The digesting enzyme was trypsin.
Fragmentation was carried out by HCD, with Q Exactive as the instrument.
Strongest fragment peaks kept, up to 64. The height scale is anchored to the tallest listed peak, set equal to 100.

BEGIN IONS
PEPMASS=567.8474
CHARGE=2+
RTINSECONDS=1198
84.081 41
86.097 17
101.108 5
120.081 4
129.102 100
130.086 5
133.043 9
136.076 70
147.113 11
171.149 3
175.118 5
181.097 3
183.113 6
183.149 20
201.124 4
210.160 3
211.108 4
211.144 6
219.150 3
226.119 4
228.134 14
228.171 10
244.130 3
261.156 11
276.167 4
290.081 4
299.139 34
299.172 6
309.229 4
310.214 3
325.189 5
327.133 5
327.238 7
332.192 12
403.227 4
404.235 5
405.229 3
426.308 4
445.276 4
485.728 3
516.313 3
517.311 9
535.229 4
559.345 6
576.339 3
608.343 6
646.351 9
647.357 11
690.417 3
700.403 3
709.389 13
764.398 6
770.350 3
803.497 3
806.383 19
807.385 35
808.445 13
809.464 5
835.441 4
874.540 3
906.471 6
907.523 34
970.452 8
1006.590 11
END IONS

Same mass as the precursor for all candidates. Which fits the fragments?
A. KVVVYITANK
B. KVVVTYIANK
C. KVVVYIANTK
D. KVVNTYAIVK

Best fit: B
Matched b and y fragment ions: 12 for A, 14 for B, 8 for C and 6 for D.

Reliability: 99%
Matched peaks: 84.08 is imm(K-NH3), 86.10 is imm(L/I), 101.11 is a1, 129.10 is y1-H2O, 130.09 is y1-NH3, 136.08 is imm(Y), 147.11 is y1, 210.16 is b2-H2O, 211.14 is b2-NH3, 228.17 is b2, 244.13 is y2-NH3, 261.16 is y2, 299.17 is IAN internal, 309.23 is b3-H2O, 310.21 is b3-NH3, 327.24 is b3, 332.19 is y3, 426.31 is b4, 445.28 is y4, 608.34 is y5, 690.42 is b6, 709.39 is y6, 803.50 is b7, 874.54 is b8, 907.52 is y8, 1006.59 is y9